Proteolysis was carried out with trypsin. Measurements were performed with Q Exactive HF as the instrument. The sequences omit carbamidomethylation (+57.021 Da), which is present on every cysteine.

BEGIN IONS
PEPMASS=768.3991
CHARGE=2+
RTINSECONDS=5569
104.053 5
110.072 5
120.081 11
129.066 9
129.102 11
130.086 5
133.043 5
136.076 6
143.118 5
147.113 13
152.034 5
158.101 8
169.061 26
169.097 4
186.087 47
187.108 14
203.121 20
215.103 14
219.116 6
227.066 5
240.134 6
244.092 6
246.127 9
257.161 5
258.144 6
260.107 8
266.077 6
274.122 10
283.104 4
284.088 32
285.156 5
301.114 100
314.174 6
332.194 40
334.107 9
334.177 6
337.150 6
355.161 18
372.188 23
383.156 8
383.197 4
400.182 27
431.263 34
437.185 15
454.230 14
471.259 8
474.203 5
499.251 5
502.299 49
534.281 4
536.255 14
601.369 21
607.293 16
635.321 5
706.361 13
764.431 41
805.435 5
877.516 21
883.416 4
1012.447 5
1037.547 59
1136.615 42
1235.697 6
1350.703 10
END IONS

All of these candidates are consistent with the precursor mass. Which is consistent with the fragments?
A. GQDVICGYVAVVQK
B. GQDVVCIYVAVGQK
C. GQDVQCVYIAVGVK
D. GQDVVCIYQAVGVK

Candidate B: GQDVVCIYVAVGQK. Ion matches (b and y): 7 for A, 14 for B, 7 for C and 12 for D.

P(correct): 0.99
What each peak is:
147.113: y1
332.194: y3
431.263: y4
502.299: y5
601.369: y6
764.431: y7
877.516: y8
1037.547: y9
1136.615: y10
1350.703: y12
186.087: b2
301.114: b3
400.182: b4
499.251: b5
129.102: y1-H2O
130.086: y1-NH3
257.161: y2-H2O
258.144: y2-NH3
169.061: b2-NH3
283.104: b3-H2O
284.088: b3-NH3
383.156: b4-NH3
372.188: a4
471.259: a5
187.108: int. DV-CO
215.103: int. DV
244.092: int. QD
246.127: int. CI-CO
260.107: int. VC
274.122: int. CI
285.156: int. VGQ
314.174: int. DVV
334.177: int. YVA
437.185: int. CIY
474.203: int. DVVC
536.255: int. VCIY
133.043: imm(C(cam))
136.076: imm(Y)